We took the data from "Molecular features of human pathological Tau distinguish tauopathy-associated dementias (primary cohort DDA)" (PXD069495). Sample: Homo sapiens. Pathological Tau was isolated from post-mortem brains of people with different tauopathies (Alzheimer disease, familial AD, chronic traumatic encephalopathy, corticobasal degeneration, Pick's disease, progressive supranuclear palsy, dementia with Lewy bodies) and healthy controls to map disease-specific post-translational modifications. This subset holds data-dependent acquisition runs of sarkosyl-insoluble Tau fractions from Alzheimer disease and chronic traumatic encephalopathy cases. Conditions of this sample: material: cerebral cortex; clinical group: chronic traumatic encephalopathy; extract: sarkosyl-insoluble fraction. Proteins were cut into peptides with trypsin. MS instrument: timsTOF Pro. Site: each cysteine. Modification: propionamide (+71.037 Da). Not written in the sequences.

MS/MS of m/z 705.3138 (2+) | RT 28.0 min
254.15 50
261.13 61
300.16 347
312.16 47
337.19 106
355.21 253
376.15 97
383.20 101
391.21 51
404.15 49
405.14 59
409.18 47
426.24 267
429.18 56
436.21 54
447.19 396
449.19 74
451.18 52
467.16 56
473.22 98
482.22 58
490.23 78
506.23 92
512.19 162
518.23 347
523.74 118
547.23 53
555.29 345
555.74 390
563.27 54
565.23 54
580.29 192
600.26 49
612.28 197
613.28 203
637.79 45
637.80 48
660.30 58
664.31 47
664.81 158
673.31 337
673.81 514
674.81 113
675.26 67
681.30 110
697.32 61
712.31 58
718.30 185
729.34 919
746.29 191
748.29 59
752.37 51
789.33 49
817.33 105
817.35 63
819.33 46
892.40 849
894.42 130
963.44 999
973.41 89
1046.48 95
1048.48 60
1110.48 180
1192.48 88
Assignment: ADLM[+15.9949]AYCEAHAK - 99%
Theoretical neutral mass: 1408.6115 Da
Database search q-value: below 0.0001
Protein match: Guanine nucleotide-binding protein G(I)/G(S)/G(O) subunit gamma-2 (GNG2, P59768)
Protein positions: 35-46
Protein's organism: Homo sapiens
Measured neutral mass: 1408.613 Da
Cleavage: one end was not made by the enzyme
Stretches of unproven order: A1-D2, A11-K12
Fragment ions: 300.16 is b3, 355.21 is y3, 376.15 is int. DLM[+15.9949], 409.18 is int. EAHA, 426.24 is y4, 429.18 is b4-H2O, 447.19 is b4, 467.16 is int. YCE, 473.22 is y8-H2O++, 482.22 is y8++, 490.23 is a5, 518.23 is b5, 523.74 is y9-CH4SO++, 547.23 is y9-NH3++, 555.29 is y5, 555.74 is y9++, 612.28 is y10++, 673.31 is precursor-CH4SO++, 673.81 is precursor-CH4SO++ isotope, 681.30 is b6, 712.31 is y6-NH3, 729.34 is y6, 892.40 is y7, 963.44 is y8, 1046.48 is y9-CH4SO, 1110.48 is y9, 1192.48 is b10